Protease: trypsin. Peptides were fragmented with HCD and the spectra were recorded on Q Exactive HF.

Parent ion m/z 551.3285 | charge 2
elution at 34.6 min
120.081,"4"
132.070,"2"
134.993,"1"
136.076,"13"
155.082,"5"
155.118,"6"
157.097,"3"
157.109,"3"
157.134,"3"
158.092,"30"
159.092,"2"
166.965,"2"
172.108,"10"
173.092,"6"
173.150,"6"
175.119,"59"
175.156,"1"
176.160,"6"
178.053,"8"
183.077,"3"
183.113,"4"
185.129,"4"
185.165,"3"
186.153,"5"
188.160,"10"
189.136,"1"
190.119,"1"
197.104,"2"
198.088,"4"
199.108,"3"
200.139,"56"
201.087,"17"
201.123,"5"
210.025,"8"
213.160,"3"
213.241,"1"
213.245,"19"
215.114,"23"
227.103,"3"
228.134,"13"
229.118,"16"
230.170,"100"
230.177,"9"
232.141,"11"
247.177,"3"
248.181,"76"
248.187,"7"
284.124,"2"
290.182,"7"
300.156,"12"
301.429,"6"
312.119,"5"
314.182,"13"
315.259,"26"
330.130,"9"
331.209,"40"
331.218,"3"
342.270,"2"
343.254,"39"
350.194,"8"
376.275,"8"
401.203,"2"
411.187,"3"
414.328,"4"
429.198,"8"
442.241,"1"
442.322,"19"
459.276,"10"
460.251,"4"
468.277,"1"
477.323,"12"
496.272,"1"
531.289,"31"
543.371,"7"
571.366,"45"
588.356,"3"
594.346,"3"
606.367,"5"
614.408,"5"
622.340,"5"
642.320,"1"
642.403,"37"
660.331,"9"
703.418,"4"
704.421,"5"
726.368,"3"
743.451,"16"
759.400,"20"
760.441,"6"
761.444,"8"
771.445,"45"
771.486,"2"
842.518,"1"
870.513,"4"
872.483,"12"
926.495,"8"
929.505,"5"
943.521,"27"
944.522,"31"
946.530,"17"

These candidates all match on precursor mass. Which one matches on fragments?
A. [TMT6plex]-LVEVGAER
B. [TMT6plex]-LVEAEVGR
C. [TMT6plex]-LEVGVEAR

Select B ([TMT6plex]-LVEAEVGR). Ion types: b and y; matched: 7 for A, 13 for B and 5 for C.

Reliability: near certain
Assignments: 157.109 [y1-H2O+], 158.092 [y1-NH3+], 175.119 [y1+], 215.114 [y2-NH3+], 230.170 [whole tag], 232.141 [y2+], 300.156 [internal VEA], 312.119 [internal EAE-H2O], 314.182 [y3-NH3+], 315.259 [a1+], 330.130 [internal EAE], 331.209 [y3+], 343.254 [b1+], 414.328 [a2+], 429.198 [internal VEAE], 442.241 [y4-H2O+], 442.322 [b2+], 460.251 [y4+], 531.289 [y5+], 543.371 [a3+], 571.366 [b3+], 614.408 [a4+], 642.320 [y6-H2O+], 642.403 [b4+], 660.331 [y6+], 743.451 [a5+], 759.400 [y7+], 771.445 [b5+], 842.518 [a6+], 870.513 [b6+]